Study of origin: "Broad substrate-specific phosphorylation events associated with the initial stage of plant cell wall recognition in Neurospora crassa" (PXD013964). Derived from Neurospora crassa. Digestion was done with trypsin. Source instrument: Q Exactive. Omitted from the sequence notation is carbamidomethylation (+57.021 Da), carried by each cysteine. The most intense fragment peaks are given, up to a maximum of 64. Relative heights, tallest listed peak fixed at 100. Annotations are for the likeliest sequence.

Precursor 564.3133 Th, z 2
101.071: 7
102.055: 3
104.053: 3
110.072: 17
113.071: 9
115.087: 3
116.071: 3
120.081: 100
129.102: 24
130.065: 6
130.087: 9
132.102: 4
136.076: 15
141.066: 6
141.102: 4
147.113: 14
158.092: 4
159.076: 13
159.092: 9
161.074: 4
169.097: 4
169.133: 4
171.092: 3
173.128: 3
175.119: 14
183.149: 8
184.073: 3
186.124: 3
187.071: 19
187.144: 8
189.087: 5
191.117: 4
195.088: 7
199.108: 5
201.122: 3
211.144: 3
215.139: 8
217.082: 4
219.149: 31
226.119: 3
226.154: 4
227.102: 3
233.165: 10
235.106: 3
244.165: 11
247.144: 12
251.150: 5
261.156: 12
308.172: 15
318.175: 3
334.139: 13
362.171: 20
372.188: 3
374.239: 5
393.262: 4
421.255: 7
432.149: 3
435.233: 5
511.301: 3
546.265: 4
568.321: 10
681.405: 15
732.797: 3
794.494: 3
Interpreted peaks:
mz,ion
147.113,y1
261.156,y2
374.239,y3
511.301,y4
568.321,y5
681.405,y6
794.494,y7
187.071,b2
334.139,b3
129.102,y1-H2O
130.087,y1-NH3
159.076,a2
195.088,int(GH)
251.150,int(HL)
308.172,int(LGH)
421.255,int(ILGH)
110.072,immonium H
120.081,immonium F
Top hit: ADFILGHLNK
Match confidence: confident
Other possibilities: none in contention
Modified residues: none | Elemental formula: C52H82N14O14 | Calculated monoisotopic mass: 1126.6135 Da | Intensity explained: 51% | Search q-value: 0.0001 | Protein's organism: Neurospora crassa | Precursor neutral mass: 1126.612 Da | Order not shown by the fragments: A1-D2